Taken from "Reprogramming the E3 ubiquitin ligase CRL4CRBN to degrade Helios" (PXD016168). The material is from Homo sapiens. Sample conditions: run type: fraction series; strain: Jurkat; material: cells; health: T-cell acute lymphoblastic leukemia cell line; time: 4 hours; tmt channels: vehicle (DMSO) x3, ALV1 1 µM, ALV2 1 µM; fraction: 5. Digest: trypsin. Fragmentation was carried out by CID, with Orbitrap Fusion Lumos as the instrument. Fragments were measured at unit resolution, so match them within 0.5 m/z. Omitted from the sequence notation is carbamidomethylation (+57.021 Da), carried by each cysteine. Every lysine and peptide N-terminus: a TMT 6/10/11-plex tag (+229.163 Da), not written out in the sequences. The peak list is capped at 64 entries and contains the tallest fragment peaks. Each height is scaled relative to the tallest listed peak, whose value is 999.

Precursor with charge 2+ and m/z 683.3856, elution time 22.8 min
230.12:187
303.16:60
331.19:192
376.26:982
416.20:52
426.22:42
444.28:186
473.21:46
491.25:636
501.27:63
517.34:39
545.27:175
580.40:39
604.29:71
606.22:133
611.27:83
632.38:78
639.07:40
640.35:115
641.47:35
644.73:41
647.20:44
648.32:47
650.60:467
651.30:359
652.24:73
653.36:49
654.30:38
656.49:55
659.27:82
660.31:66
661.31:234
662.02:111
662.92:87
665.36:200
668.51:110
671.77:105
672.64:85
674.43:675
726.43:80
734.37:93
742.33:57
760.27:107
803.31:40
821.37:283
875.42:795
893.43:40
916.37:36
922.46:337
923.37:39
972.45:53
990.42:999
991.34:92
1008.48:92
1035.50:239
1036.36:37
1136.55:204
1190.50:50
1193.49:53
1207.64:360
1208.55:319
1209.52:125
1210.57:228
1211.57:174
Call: TLTSQDDK (0.99)
PTMs: only the fixed ones
Calculated mass: 1364.7553 Da
Error: +1.0 ppm
Explained intensity: 59%
Bonds covered: 7 of 7
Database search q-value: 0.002
Taxon: Homo sapiens
Assigned peaks:
303.16,a1
331.19,b1
376.26,y1
416.20,a2
426.22,b2-18
444.28,b2
473.21,y2-18
491.25,y2
517.34,a3
545.27,b3
604.29,a4
606.22,y3
632.38,b4
674.43,precursor-18^2+
734.37,y4
742.33,b5-18
760.27,b5
803.31,y5-18
821.37,y5
875.42,b6
922.46,y6
923.37,y6 isotope
972.45,b7-18
990.42,b7
991.34,b7 isotope
1035.50,y7
1036.36,y7 isotope